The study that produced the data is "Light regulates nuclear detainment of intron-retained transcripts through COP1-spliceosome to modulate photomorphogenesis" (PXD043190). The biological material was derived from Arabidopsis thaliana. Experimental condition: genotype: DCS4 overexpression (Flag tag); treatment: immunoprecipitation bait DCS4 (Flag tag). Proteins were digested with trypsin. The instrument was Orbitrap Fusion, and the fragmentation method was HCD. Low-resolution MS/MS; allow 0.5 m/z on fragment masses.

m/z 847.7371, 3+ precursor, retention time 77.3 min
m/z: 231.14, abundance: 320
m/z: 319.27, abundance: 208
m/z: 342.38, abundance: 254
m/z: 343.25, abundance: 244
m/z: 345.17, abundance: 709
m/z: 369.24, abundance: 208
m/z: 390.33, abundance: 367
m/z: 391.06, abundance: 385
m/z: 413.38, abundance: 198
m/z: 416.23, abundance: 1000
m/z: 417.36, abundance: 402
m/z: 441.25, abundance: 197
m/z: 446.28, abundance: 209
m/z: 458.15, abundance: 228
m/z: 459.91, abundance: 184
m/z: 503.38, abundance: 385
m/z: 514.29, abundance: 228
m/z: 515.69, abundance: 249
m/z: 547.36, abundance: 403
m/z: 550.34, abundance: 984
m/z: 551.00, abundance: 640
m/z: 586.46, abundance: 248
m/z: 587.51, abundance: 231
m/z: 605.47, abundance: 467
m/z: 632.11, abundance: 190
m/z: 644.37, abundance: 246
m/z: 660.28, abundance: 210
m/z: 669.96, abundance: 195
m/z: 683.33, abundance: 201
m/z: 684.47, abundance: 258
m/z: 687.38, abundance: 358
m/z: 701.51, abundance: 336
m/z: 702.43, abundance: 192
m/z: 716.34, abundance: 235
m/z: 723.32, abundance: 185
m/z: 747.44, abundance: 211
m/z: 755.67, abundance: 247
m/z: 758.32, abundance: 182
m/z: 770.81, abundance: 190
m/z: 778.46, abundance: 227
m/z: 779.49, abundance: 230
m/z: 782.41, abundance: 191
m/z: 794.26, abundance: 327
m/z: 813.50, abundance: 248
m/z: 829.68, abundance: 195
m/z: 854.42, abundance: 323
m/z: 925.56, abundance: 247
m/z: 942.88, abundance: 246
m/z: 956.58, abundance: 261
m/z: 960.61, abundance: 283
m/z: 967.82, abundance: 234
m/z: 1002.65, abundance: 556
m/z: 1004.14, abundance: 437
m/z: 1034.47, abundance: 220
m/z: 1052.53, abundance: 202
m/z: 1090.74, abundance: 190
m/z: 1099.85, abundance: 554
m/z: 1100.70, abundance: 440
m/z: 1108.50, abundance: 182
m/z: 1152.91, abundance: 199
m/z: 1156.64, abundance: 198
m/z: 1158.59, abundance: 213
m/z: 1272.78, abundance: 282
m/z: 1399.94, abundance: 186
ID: TENLPEYIFYDGPPFATGLPHY [0.99]
Precursor mass error: -0.2 ppm
Share of listed intensity explained: 31%
Bond coverage: 13 of 21
Precursor neutral mass: 2540.189 Da
Residues whose order the peaks leave open: T1-E2, P5-E6, Y7-I8, F9-D11, P14-F15, G18-L19, H21-Y22
Fragment matches: 231.14 -> b2, 319.27 -> y2, 345.17 -> b3, 416.23 -> y3, 441.25 -> b4-NH3, 458.15 -> b4, 550.34 -> y10 2+, 586.46 -> y5, 684.47 -> b6, 687.38 -> y6, 758.32 -> y7, 770.81 -> b13 2+, 960.61 -> b8, 1002.65 -> y9, 1156.64 -> y11